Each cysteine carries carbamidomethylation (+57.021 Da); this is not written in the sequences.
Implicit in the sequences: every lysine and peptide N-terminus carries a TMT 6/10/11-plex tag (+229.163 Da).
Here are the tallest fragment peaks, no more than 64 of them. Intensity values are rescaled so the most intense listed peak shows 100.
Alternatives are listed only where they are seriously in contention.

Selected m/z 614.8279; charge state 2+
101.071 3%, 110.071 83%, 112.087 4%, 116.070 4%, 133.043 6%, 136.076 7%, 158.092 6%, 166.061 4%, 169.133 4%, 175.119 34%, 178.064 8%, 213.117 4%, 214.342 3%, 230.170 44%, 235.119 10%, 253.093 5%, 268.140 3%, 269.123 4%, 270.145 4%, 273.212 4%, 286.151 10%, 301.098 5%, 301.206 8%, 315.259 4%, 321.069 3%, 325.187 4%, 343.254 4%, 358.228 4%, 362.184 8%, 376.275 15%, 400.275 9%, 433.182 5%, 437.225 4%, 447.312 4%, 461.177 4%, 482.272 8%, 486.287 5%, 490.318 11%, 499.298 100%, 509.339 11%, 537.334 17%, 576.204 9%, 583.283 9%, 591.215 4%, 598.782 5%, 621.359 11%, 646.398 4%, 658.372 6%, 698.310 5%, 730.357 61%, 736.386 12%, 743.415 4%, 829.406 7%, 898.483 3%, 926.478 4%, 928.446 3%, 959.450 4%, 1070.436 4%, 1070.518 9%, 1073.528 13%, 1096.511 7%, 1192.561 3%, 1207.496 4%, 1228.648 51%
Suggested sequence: AGQEDPVQR (firm, 98%)
Monoisotopic mass: 1227.6411 Da
Matched intensity: 49%
Backbone bonds with an ion: 6 of 8
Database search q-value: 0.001
Protein match: Protein BRICK1 (BRK1, Q8WUW1)
Residues: 2-10
Species: Homo sapiens
Observed mass: 1227.641 Da
Ion assignments:
mz,ion
101.071,imm Q
112.087,imm R-NH3
158.092,y_1-NH3
175.119,y_1
230.170,whole tag
273.212,a_1
286.151,y_2-NH3
301.206,b_1
325.187,internal PVQ
358.228,b_2
482.272,y_4-NH3
486.287,b_3
499.298,y_4
730.357,b_5
898.483,a_7
926.478,b_7
928.446,y_8
1228.648,precursor

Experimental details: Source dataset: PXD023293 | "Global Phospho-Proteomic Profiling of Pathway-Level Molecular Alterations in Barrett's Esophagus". Sample: Homo sapiens. Experimental condition: material: esophageal biopsy; multiplexed: Barrett's esophagus, paired adjacent normal and non-Barrett's control biopsies. Digest: trypsin. Spectra from Q Exactive HF-X. The peak lists were processed by MaxQuant, which moves fragments of known charge to their 1+ m/z.